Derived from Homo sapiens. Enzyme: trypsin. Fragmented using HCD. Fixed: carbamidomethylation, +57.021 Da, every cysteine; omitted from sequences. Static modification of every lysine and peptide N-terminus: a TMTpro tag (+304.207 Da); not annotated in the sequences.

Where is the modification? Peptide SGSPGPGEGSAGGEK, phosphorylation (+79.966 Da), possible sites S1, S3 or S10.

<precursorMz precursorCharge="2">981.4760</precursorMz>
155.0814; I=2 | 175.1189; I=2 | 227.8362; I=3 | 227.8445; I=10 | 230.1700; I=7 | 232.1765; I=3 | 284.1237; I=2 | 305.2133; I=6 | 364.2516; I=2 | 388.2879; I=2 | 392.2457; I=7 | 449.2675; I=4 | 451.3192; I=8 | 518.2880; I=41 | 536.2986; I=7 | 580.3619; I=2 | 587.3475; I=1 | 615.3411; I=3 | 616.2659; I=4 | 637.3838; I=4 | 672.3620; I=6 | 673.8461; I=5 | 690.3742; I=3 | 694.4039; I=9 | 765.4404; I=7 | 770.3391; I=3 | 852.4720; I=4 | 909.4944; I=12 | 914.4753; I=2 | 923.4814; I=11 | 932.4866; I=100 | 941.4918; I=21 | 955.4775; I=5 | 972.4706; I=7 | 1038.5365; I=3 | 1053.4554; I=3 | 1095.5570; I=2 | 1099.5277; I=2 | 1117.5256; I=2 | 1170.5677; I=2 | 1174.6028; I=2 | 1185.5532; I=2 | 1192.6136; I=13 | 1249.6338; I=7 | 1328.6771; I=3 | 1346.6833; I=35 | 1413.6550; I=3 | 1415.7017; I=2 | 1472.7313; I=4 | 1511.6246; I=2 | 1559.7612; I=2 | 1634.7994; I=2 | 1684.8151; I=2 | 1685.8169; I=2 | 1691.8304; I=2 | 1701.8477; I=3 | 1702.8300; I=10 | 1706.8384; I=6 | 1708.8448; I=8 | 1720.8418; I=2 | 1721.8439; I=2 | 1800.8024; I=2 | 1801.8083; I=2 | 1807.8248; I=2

A modification at S3 accounts for b(1) at 392.2457 and b(2) at 449.2675, whereas one at S1 does not. Ion(s) y(7) at 909.4944, y(10) at 1192.6136 and y(12) at 1346.6833: match for S3, no match for S10. The site of modification is S3; the peptide is SGS(+79.97)PGPGEGSAGGEK.

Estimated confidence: 99%
Interpreted peaks: 155.08 (int. PG), 284.12 (int. PGE), 305.21 (whole tag), 364.25 (a(1)), 392.25 (b(1)), 449.27 (b(2)), 451.32 (y(1)), 518.29 (b(3)-H3PO4), 580.36 (y(2)), 615.34 (b(4)-H3PO4), 616.27 (b(3)), 637.38 (y(3)), 672.36 (b(5)-H3PO4), 673.85 (y(12)²⁺), 694.40 (y(4)), 765.44 (y(5)), 770.34 (b(5)), 852.47 (y(6)), 909.49 (y(7)), 932.49 (parent-H3PO4²⁺), 955.48 (b(8)-H3PO4), 972.47 (parent-H2O²⁺), 1038.54 (y(8)), 1053.46 (b(8)), 1095.56 (y(9)), 1099.53 (b(10)-H3PO4), 1170.57 (b(11)-H3PO4), 1174.60 (y(10)-H2O), 1192.61 (y(10)), 1249.63 (y(11)), 1328.68 (y(12)-H2O), 1346.68 (y(12)), 1413.66 (b(14)-H3PO4), 1415.70 (y(13)-H3PO4), 1472.73 (y(14)-H3PO4), 1511.62 (b(14))